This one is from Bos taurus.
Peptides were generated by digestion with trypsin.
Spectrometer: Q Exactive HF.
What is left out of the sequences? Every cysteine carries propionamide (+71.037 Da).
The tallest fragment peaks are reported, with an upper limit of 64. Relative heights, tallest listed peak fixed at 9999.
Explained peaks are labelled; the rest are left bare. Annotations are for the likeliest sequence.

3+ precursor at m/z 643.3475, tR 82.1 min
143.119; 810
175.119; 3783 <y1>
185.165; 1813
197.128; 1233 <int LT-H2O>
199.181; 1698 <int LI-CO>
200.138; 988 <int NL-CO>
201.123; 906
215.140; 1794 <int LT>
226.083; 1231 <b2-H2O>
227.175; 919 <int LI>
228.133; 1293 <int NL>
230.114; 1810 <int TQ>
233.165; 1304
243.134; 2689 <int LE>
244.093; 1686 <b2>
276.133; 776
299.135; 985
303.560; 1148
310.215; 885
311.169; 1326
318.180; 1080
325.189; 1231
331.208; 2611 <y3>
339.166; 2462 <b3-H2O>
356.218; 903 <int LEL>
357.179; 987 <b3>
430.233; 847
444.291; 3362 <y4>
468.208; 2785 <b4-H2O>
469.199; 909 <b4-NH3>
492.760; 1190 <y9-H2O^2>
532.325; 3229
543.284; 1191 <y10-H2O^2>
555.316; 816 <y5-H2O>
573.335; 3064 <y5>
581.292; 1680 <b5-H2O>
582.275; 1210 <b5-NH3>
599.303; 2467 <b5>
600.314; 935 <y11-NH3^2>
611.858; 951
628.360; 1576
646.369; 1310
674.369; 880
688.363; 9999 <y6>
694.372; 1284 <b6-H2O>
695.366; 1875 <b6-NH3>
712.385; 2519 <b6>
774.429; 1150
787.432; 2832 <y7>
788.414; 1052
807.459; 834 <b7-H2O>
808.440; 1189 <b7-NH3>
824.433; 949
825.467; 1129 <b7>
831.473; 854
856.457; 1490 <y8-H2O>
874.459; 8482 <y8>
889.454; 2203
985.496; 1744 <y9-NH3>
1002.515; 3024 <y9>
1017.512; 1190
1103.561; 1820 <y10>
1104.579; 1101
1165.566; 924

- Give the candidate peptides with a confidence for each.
  ENLELILTQSVDELGVR, 0.99